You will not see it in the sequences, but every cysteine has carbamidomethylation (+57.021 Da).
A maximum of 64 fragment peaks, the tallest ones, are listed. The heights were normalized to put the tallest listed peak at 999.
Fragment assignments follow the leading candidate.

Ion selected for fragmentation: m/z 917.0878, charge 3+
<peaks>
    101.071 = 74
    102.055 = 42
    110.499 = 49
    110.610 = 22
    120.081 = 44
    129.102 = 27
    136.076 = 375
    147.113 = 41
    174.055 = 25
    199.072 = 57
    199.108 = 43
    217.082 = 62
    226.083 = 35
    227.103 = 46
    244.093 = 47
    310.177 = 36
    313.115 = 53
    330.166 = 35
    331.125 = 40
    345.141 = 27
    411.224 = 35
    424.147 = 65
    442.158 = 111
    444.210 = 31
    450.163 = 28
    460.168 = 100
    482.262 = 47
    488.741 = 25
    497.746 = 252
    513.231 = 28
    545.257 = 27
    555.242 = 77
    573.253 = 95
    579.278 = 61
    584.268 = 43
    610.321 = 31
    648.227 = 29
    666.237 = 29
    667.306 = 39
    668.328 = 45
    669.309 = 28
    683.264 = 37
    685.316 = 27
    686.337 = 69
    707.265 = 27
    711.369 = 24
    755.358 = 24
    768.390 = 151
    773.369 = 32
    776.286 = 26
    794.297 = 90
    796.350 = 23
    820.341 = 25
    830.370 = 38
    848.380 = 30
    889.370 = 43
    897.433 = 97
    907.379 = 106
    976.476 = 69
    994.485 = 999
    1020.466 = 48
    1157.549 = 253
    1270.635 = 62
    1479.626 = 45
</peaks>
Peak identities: 147.113 y1 +K | 310.177 y2 +Y | 411.224 y3 +T | 482.262 y4 +A | 610.321 y5 +Q | 711.369 y6 +T | 768.390 y7 +G | 897.433 y8 +E | 994.485 y9 +P | 497.746 y9(2+) | 1157.549 y10 +Y | 579.278 y10(2+) | 1270.635 y11 +L | 244.093 b2 +EN | 331.125 b3 +S | 460.168 b4 +E | 573.253 b5 +I | 686.337 b6 +L | 773.369 b7 +S | 1479.626 b13 | 129.102 y1-H2O | 976.476 y9-H2O | 488.741 y9-H2O(2+) | 226.083 b2-H2O | 313.115 b3-H2O | 442.158 b4-H2O | 555.242 b5-H2O | 668.328 b6-H2O | 669.309 b6-NH3 | 755.358 b7-H2O | 102.055 a1 | 545.257 a5 | 199.072 internal SE-H2O | 199.108 internal PE-CO | 217.082 internal SE | 227.103 internal PE | 330.166 internal SEI | 345.141 internal SEQ | 444.210 internal NSEI | 450.163 internal SGSW(diox) | 513.231 internal PEGTQ | 584.268 internal PEGTQA | 101.071 immonium Q | 136.076 immonium Y
Peptide: ENSEILSGSW(diox)SEQLYPEGTQATYK
Assignment confidence: fair
Runners-up: none
Observed mass: 2748.242 Da

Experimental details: Species of origin: Mus musculus. Conditions of this sample: material: blood plasma. The peptides come from proteins digested with trypsin. Ions fragmented via HCD.